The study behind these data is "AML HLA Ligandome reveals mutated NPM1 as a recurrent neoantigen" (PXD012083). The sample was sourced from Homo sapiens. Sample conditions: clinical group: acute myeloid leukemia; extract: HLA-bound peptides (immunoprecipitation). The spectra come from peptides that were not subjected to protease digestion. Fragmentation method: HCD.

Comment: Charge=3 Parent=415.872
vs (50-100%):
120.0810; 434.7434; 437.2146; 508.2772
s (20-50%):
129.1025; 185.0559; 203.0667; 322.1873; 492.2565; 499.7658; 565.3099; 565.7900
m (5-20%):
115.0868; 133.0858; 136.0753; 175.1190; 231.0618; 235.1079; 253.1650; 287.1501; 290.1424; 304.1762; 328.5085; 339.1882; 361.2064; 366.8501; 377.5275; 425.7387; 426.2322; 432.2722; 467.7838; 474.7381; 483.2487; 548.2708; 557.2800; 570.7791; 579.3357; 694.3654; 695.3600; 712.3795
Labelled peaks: 120.0810 imm F, 203.0667 a2, 231.0618 b2, 304.1762 y2-H2O, 322.1873 y2, 339.1882 y7+++, 377.5275 y8+++, 425.7387 y6-H2O++, 426.2322 y6-NH3++, 432.2722 internal RFK, 434.7434 y6++, 437.2146 y3, 499.7658 y7-NH3++, 508.2772 y7++, 557.2800 y8-NH3++, 565.3099 y4, 565.7900 y8++, 694.3654 y5-H2O, 712.3795 y5
Best hit: DDFRFKDRF - firm, 99%
Mods: none; Molecular formula: C57H80N16O16; Theoretical neutral mass: 1244.5938 Da; Share of listed intensity explained: 69%; Backbone bonds with an ion: 7 of 8; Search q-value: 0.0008; Protein match: Serine/threonine-protein kinase RIO3 (RIOK3, O14730); Location: 308-316; Taxon: Homo sapiens; Neutral mass: 1244.594 Da